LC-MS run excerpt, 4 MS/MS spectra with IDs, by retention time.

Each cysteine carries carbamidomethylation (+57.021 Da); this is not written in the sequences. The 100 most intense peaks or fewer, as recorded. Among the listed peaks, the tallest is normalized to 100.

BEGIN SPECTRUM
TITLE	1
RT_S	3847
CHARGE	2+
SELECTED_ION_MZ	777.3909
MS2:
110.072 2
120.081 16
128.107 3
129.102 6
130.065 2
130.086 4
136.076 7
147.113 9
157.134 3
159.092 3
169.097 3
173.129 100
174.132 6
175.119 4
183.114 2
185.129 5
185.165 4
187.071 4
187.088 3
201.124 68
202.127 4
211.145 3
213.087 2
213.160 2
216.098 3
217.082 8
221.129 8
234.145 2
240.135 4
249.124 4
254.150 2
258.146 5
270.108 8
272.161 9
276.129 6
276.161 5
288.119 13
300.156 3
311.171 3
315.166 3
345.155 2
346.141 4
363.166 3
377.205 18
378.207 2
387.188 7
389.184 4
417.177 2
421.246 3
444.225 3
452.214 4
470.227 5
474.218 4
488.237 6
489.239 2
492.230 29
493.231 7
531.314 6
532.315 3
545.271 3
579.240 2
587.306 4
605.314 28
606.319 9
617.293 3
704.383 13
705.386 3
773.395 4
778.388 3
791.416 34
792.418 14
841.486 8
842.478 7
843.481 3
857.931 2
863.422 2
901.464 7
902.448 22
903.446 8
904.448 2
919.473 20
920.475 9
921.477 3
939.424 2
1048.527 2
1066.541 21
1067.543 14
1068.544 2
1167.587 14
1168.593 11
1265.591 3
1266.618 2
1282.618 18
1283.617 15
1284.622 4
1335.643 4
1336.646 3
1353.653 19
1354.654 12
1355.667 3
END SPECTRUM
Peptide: SLADTFQSVIDTEK, very high, 99%
PTMs: none
Precursor error: +3.3 ppm
Peak assignments: Imm-F = 120.081, y1-H2O = 129.102, y1-NH3 = 130.086, y1 = 147.113, int(LA-CO) = 157.134, a2 = 173.129, a2 13C = 174.132, b2-H2O = 183.114, int(LA) = 185.129, int(VI-CO) = 185.165, int(AD) = 187.071, b2 = 201.124, b2 13C = 202.127, int(VI) = 213.160, int(QS) = 216.098, int(DT) = 217.082, int(TF-CO) = 221.129, int(TF) = 249.124, b3-H2O = 254.150, y2-H2O = 258.146, int(ADT-H2O) = 270.108, b3 = 272.161, int(ADT) = 288.119, int(LAD) = 300.156, int(QSV) = 315.166, int(FQS-H2O) = 345.155, int(FQS) = 363.166, y3 = 377.205, y3 13C = 378.207, b4 = 387.188, b5-H2O = 470.227, y4-H2O = 474.218, b5 = 488.237, b5 13C = 489.239, y4 = 492.230, y4 13C = 493.231, y5-H2O = 587.306, y5 = 605.314, y5 13C = 606.319, b6-H2O = 617.293, y6 = 704.383, y6 13C = 705.386, y7 = 791.416, y7 13C = 792.418, y8-H2O = 901.464, y8-NH3 = 902.448, y8-NH3 13C = 903.446, y8-NH3 13C2 = 904.448, y8 = 919.473, y8 13C = 920.475, y8 13C2 = 921.477, y9-H2O = 1048.527, y9 = 1066.541, y9 13C = 1067.543, y9 13C2 = 1068.544, y10 = 1167.587, y10 13C = 1168.593, y11-NH3 = 1265.591, y11 = 1282.618, y11 13C = 1283.617, y11 13C2 = 1284.622, y12-H2O = 1335.643, y12-H2O 13C = 1336.646, y12 = 1353.653, y12 13C = 1354.654, y12 13C2 = 1355.667

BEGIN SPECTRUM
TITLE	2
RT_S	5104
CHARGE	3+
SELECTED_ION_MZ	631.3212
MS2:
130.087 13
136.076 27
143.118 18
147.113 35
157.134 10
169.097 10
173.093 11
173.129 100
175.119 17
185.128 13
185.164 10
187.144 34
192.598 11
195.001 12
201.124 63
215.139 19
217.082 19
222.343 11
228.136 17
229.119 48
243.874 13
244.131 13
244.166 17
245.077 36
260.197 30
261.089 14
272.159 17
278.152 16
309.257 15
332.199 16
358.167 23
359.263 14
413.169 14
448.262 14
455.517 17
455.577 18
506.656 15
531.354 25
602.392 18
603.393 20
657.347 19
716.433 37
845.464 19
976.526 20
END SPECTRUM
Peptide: SIIDEVEEMENATAVLK at M+1, very high, 99%
PTMs: none
Peak assignments: y1-NH3 = 130.087, y1 = 147.113, int(AT) = 173.093, a2 = 173.129, b2 = 201.124, int(DE-CO) = 217.082, int(ID) = 229.119, int(ATA) = 244.131, int(DE) = 245.077, y2 = 260.197, int(EM) = 261.089, int(TAV) = 272.159, y3 = 359.263, y5 = 531.354, y6 = 602.392, y6 13C = 603.393, b6 = 657.347, y7 = 716.433, y8 = 845.464, y9 = 976.526

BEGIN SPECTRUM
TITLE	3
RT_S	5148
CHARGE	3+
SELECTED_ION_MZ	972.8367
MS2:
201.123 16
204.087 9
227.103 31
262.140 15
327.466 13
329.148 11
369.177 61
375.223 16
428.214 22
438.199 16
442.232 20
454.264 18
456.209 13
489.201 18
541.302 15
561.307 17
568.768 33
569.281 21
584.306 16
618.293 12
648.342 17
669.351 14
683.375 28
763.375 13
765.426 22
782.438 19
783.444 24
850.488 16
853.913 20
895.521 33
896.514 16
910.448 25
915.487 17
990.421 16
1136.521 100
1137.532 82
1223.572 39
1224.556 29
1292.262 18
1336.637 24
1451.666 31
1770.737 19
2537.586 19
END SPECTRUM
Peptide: LLQNDVVILDSPGVDLSPEFDSWIDK at M+2, very high, 99%
PTMs: none
Peak assignments: int(LS) = 201.123, int(PE) = 227.103, y2 = 262.140, int(NDV) = 329.148, int(PGVD) = 369.177, y3 = 375.223, int(NDVV) = 428.214, int(PEFD) = 489.201, y4 = 561.307, y9 2+ = 568.768, b5 = 584.306, y5 = 648.342, b6 = 683.375, y6 = 763.375, b7-NH3 = 765.426, b7 = 782.438, b7 13C = 783.444, b8 = 895.521, y7 = 910.448, y9 = 1136.521, y9 13C = 1137.532, y10 = 1223.572, y11 = 1336.637, y12 = 1451.666

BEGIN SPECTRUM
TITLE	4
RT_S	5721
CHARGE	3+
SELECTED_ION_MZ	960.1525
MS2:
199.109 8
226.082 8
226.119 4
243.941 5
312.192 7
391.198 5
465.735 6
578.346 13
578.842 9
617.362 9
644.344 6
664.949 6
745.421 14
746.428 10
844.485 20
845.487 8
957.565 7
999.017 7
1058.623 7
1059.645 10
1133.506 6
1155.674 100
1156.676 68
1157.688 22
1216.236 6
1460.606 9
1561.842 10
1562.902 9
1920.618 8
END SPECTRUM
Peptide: GNDFYVTGESYGGIYVPTLVQTILDR at M+1, high, 90%
PTMs: none
Peak assignments: int(PT) = 199.109, int(PTL) = 312.192, int(YGGI) = 391.198, y10 2+ = 578.346, y5 = 617.362, y6 = 745.421, y6 13C = 746.428, y7 = 844.485, y7 13C = 845.487, y8 = 957.565, y9 = 1058.623, y10 = 1155.674, y10 13C = 1156.676, y10 13C2 = 1157.688, b14 = 1460.606

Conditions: Digestion of the proteins employed trypsin. MS/MS fragmentation: HCD.